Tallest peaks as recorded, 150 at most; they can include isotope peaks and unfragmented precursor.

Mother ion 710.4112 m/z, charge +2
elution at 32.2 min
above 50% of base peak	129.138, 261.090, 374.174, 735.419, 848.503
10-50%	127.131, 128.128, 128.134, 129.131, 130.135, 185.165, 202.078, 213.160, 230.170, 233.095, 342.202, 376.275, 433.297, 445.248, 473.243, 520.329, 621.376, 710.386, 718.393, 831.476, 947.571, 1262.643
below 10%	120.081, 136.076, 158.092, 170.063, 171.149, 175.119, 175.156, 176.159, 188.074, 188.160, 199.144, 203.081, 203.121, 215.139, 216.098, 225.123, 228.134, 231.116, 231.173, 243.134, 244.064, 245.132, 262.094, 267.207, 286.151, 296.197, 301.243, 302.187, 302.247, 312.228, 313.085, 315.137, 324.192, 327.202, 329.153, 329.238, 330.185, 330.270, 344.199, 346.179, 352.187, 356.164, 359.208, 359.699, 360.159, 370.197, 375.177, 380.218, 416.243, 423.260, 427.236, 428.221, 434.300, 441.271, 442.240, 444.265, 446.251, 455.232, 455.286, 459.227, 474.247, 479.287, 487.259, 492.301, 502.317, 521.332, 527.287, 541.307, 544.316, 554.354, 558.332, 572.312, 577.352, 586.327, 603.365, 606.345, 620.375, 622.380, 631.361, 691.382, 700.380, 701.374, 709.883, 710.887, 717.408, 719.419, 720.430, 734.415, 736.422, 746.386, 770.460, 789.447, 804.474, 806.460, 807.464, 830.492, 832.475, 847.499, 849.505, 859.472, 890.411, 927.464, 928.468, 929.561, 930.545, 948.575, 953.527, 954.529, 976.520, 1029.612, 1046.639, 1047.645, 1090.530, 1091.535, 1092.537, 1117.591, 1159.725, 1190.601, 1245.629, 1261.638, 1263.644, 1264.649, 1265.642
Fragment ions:
127.13 reporter ion
128.13 reporter ion
128.13 reporter ion
129.13 reporter ion
129.14 reporter ion
130.14 reporter ion
171.15 VV-CO internal
185.17 LV-CO internal
199.14 VV internal
213.16 LV internal
215.14 EL-CO internal
216.10 NT internal
225.12 EL-H2O internal
228.13 LN internal
230.17 intact tag
231.17 intact tag M+1
233.10 a2+
243.13 EL internal
261.09 b2+
262.09 b2+ M+1
312.23 LVV internal
324.19 ELV-H2O internal
327.20 VLN internal
342.20 ELV internal
346.18 a3+
356.16 b3-H2O+
359.21 y5-H2O++
359.70 y5-NH3++
374.17 b3+
375.18 b3+ M+1
376.28 y1+
416.24 y6-NH3++
433.30 y2+
434.30 y2+ M+1
441.27 ELVV internal
445.25 a4+
446.25 a4+ M+1
455.23 b4-H2O+
473.24 b4+
474.25 b4+ M+1
502.32 y3-H2O+
520.33 y3+
521.33 y3+ M+1
544.32 a5+
572.31 b5+
603.37 y4-H2O+
621.38 y4+
622.38 y4+ M+1
717.41 y5-H2O+
718.39 y5-NH3+
735.42 y5+
736.42 y5+ M+1
830.49 y6-H2O+
831.48 y6-NH3+
832.48 y6-NH3+ M+1
848.50 y6+
849.51 y6+ M+1
929.56 y7-H2O+
930.55 y7-NH3+
947.57 y7+
948.58 y7+ M+1
1029.61 y8-NH3+
1046.64 y8+
1047.65 y8+ M+1
1159.73 y9+
Plausible peptides:
#1 MELVVLNTSGK(tmt): fairly confident
Mods: a TMT 6/10/11-plex tag on K11
Chemical formula: C59[13C]4H111N14[15N]O19S
Backbone bonds with an ion: 9 of 10
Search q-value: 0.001
Measured neutral mass: 1418.808 Da
Order taken from the database: M1-E2

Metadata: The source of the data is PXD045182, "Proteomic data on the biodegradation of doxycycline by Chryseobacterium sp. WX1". Sample: Chryseobacterium sp. P567. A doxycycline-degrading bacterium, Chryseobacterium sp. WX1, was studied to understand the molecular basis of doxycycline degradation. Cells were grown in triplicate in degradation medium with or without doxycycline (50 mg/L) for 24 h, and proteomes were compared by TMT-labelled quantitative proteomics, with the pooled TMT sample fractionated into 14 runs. Experimental condition: strain: WX1; material: cells; time: 24 h; medium: doxycycline degradation medium. The peptides result from digestion with trypsin. Acquisition: HCD on Orbitrap Exploris 480.